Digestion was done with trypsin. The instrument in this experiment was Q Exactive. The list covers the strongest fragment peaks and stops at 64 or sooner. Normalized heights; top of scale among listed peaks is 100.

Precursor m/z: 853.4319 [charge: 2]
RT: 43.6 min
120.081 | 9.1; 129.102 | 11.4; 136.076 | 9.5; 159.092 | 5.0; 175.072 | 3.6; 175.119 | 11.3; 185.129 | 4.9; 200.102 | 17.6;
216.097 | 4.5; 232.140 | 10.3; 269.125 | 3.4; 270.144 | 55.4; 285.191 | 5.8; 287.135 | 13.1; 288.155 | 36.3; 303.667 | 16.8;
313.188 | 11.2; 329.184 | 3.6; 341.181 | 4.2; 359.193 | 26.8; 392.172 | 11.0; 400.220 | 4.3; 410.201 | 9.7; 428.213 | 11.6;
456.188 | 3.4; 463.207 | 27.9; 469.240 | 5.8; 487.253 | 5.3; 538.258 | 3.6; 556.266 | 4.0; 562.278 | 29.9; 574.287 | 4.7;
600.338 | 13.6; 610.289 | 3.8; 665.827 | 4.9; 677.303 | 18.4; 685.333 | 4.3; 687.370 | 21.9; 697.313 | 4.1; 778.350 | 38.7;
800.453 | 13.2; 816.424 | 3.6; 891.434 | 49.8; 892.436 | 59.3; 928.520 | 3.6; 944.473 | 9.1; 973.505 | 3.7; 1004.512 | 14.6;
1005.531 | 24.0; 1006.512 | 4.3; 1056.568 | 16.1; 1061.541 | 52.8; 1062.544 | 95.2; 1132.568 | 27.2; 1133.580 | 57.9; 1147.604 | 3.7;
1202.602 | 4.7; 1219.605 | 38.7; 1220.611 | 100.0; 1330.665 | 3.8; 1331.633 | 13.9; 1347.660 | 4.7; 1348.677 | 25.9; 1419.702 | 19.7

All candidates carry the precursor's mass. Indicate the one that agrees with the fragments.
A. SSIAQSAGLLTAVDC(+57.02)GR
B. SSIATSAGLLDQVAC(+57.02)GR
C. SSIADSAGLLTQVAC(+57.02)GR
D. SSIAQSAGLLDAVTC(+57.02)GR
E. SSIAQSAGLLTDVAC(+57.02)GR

E fits best. Matched b and y fragment ions: 17 for A, 9 for B, 9 for C, 16 for D and 19 for E.

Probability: 99%
Assignments: b2 175.07, y1 175.12, int(IA) 185.13, int(AQ) 200.10, int(QS) 216.10, y2 232.14, int(AQS-H2O) 269.13, b3-H2O 270.14, int(AQS) 287.14, b3 288.16, int(IAQ) 313.19, int(SAGL) 329.18, b4-H2O 341.18, b4 359.19, y3 392.17, int(SIAQ) 400.22, y4 463.21, b5-H2O 469.24, b5 487.25, b6-H2O 556.27, y5 562.28, b6 574.29, y13-NH3 2+ 665.83, y6 677.30, y7 778.35, y8 891.43, b10 928.52, y9 1004.51, y10 1061.54, y11 1132.57, y12 1219.61, y13 1347.66